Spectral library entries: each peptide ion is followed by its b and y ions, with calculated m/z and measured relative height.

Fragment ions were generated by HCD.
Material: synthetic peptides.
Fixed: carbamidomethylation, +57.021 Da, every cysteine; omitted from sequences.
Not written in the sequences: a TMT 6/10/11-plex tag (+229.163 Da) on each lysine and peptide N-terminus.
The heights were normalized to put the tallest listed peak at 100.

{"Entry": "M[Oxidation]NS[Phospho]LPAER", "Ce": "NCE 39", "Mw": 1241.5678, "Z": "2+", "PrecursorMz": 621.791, "data": [[175.119, 100, "y1"], [304.162, 6, "y2"], [375.199, 4, "y3"], [377.206, 8, "b1"], [472.251, 60, "y4"], [491.249, 4, "b2"], [585.336, 35, "y5"]]}

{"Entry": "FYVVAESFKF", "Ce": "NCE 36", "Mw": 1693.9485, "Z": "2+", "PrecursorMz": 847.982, "data": [[166.086, 3, "y1"], [377.239, 74, "b1"], [523.344, 35, "y2"], [540.302, 100, "b2"], [639.370, 100, "b3"], [670.413, 25, "y3"], [738.439, 67, "b4"], [757.445, 54, "y4"], [765.442, 22, "b9++"], [809.476, 41, "b5"], [886.487, 31, "y5"], [938.518, 41, "b6"], [957.524, 68, "y6"], [1025.551, 24, "b7"], [1056.593, 64, "y7"], [1155.661, 34, "y8"], [1172.619, 4, "b8"], [1318.724, 39, "y9"]]}

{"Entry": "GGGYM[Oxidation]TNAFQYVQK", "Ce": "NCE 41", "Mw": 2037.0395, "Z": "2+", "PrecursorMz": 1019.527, "data": [[287.192, 26, "b1"], [344.213, 24, "b2"], [376.276, 100, "y1"], [401.235, 52, "b3"], [504.334, 84, "y2"], [564.298, 68, "b4"], [603.403, 41, "y3"], [711.333, 7, "b5"], [766.466, 30, "y4"], [812.381, 2, "b6"], [894.525, 12, "y5"], [926.424, 6, "b7"], [997.461, 5, "b8"], [1041.593, 10, "y6"], [1112.630, 4, "y7"], [1144.529, 3, "b9"], [1226.673, 13, "y8"], [1272.588, 2, "b10"]]}

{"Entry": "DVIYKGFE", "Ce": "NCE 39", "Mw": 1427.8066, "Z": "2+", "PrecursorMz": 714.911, "data": [[148.060, 6, "y1"], [345.197, 100, "b1"], [444.266, 38, "b2"], [539.339, 10, "b5++"], [557.350, 37, "b3"], [567.850, 8, "b6++"], [641.384, 10, "b7++"], [709.408, 18, "y4"], [720.413, 13, "b4"], [872.472, 14, "y5"], [985.556, 9, "y6"], [1084.624, 4, "y7"]]}

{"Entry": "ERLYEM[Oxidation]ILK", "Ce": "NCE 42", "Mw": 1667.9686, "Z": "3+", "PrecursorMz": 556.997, "data": [[245.184, 2, "y2++"], [258.161, 30, "b2++"], [314.703, 6, "b3++"], [359.213, 9, "b1"], [376.276, 91, "y1"], [396.234, 9, "b4++"], [460.756, 50, "b5++"], [489.360, 100, "y2"], [515.314, 5, "b2"], [534.273, 12, "b6++"], [590.815, 2, "b7++"], [602.444, 27, "y3"], [628.398, 4, "b3"], [647.357, 1, "b8++"], [791.461, 3, "b4"], [920.504, 11, "b5"], [1067.539, 1, "b6"]]}

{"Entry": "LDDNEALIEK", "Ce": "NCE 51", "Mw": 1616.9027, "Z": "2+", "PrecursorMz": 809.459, "data": [[343.254, 37, "b1"], [376.276, 27, "y1"], [458.281, 62, "b2"], [505.318, 14, "y2"], [573.308, 100, "b3"], [618.402, 5, "y3"], [687.351, 47, "b4"], [731.486, 2, "y4"], [816.394, 51, "b5"], [887.431, 16, "b6"], [1000.515, 2, "b7"]]}

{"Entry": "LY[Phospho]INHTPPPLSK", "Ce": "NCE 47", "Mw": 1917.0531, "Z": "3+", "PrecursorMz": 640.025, "data": [[337.226, 40, "y4++"], [343.254, 62, "b1"], [376.276, 36, "y1"], [385.752, 55, "y5++"], [463.308, 99, "y2"], [475.739, 5, "b5++"], [576.392, 49, "y3"], [586.284, 60, "b2"], [673.445, 100, "y4"], [699.368, 21, "b3"], [770.497, 49, "y5"], [813.411, 67, "b4"], [867.550, 6, "y6"], [950.470, 3, "b5"]]}